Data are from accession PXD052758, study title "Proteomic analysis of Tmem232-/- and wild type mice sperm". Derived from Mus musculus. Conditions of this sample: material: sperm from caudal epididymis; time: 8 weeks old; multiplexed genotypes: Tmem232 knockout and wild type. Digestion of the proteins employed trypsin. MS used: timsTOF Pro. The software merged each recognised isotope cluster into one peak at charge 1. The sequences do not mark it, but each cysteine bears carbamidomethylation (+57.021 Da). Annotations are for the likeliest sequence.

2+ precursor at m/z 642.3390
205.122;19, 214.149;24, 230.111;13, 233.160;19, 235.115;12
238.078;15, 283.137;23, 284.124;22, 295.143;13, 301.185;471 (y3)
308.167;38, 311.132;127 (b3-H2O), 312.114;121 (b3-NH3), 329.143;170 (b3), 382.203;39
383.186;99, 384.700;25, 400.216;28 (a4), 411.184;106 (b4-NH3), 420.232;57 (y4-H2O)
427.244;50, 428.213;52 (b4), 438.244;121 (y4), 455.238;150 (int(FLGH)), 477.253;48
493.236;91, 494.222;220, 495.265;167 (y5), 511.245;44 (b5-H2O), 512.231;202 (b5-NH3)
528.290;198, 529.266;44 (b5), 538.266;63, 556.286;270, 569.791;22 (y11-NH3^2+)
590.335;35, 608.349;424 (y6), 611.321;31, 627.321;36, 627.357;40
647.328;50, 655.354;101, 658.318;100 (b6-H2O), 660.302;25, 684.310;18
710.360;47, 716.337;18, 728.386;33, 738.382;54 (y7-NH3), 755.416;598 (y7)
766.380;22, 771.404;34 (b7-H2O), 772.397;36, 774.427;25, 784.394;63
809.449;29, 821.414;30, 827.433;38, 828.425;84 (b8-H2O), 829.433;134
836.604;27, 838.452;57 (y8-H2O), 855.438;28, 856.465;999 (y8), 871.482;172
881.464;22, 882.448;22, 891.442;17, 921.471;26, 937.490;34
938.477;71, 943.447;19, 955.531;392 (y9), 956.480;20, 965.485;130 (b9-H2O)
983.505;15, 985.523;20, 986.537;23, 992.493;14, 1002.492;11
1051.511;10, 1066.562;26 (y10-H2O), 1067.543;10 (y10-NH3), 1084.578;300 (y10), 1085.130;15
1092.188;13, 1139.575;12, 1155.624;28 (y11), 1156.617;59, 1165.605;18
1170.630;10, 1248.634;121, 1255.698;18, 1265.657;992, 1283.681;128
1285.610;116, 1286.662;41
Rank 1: QAEVTFLGHPGK (very strong, 99%)
Mods: none; Monoisotopic mass: 1282.6670 Da; Precursor mass error: -2.8 ppm; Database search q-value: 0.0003; Source protein: Nidogen-1 (Nid1, P10493); Location: 517-528; Organism: Mus musculus